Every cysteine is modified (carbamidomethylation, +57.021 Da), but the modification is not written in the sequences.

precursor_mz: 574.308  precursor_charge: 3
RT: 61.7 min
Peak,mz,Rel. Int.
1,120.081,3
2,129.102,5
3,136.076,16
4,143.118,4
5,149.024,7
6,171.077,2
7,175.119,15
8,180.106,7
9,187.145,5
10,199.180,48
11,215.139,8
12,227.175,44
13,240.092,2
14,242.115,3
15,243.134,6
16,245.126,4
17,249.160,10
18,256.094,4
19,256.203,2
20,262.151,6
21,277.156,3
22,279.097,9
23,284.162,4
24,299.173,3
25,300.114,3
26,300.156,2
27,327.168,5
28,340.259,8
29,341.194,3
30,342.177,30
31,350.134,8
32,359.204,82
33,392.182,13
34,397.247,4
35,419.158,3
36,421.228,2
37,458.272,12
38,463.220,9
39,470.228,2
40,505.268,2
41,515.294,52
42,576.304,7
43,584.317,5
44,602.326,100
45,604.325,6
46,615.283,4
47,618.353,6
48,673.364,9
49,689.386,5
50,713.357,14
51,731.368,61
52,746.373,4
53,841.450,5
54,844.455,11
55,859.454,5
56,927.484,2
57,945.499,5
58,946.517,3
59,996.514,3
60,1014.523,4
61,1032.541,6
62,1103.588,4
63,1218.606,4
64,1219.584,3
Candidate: unassigned
Neutral mass: 1719.902 Da

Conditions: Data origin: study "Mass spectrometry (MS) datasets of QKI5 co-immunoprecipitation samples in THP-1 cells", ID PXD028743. The sample originates from Homo sapiens. Sample details: strain: THP-1; material: nuclear lysate; treatment: IgG control immunoprecipitation. Proteins were cut into peptides with trypsin. The instrument was Q Exactive, and the fragmentation method was HCD.